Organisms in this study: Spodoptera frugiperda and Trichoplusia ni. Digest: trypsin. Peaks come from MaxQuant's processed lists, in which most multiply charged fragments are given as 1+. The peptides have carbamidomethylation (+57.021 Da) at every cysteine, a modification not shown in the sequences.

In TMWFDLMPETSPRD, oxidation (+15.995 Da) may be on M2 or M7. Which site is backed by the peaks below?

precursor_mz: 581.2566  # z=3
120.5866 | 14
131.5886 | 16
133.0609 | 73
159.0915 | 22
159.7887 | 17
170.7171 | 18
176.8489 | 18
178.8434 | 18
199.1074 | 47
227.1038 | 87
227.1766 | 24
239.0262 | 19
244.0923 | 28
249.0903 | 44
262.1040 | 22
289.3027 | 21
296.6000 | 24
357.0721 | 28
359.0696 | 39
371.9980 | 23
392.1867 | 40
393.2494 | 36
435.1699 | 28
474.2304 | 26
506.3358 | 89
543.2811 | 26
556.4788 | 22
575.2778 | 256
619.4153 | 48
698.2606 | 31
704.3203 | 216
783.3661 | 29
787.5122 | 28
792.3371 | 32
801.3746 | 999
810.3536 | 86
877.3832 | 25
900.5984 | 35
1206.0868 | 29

Ion evidence (b2 at 249.0903, b3 at 435.1699 and b6 at 810.3536) fits M2, not M7. The site is M2, that is, TM(ox)WFDLMPETSPRD.

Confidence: confident, 99%
Ions assigned: {"immonium W": 159.0915, "internal-PE-CO": 199.1074, "internal-PE": 227.1038, "b2": 249.0903, "y7-H2O^2": 392.1867, "b3": 435.1699, "y4": 474.2304, "y5": 575.2778, "y6": 704.3203, "y7-H2O": 783.3661, "b6-H2O": 792.3371, "y7": 801.3746, "b6": 810.3536}